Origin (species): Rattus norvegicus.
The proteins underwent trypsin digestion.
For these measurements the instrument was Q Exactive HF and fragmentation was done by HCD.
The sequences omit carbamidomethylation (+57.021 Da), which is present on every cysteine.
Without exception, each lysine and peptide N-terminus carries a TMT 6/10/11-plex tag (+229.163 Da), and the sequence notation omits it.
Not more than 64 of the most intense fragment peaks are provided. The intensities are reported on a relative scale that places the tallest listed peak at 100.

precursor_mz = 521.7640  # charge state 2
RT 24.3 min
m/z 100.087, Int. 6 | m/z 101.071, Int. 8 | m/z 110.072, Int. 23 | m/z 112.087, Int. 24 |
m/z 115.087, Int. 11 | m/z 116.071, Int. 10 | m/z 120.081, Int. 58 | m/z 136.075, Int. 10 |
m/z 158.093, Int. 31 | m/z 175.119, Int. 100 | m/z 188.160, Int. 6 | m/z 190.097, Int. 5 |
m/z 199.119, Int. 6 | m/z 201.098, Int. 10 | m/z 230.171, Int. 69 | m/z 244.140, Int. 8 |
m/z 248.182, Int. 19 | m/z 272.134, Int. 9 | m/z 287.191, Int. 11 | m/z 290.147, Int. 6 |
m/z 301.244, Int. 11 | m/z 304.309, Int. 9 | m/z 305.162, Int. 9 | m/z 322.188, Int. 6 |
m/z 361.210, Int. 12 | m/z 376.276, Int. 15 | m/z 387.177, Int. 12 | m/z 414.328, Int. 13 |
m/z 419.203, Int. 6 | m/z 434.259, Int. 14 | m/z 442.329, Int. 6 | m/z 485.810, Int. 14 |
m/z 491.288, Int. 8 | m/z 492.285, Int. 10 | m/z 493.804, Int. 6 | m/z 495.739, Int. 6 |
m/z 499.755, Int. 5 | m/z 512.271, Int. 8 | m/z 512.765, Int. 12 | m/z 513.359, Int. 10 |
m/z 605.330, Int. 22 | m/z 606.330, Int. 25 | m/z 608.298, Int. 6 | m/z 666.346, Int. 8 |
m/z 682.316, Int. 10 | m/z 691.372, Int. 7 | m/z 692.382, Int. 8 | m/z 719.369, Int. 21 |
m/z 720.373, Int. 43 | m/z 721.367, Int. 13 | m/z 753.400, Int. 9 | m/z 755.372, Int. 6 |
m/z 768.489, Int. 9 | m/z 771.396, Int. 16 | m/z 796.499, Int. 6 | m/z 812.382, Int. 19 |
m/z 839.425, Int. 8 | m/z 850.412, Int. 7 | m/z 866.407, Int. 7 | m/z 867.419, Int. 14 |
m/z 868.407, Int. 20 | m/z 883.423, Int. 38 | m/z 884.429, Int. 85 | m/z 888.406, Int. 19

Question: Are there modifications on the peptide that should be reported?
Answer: No modifications to list.

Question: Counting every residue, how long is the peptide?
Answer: Its length is 7 residues.

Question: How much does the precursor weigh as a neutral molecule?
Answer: 1041.513 Da [(m/z − 1.00728) × 2].

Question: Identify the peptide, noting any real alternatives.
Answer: MFGTSDR (probable, 90%)

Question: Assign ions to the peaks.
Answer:
112.087 R-NH3 immonium
120.081 F immonium
158.093 y1-NH3
175.119 y1
230.171 cleaved tag
272.134 y2-H2O
290.147 y2
361.210 b1
512.765 p-H2O++
666.346 b4
682.316 y6
868.407 b6

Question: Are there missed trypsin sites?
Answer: None were missed.

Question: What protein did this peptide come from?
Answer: Somatotropin (Gh1, P01244), residues 127 to 133.

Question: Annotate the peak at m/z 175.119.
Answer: m/z 175.119 is identified as y1, representing the last residue (R), charge 1+.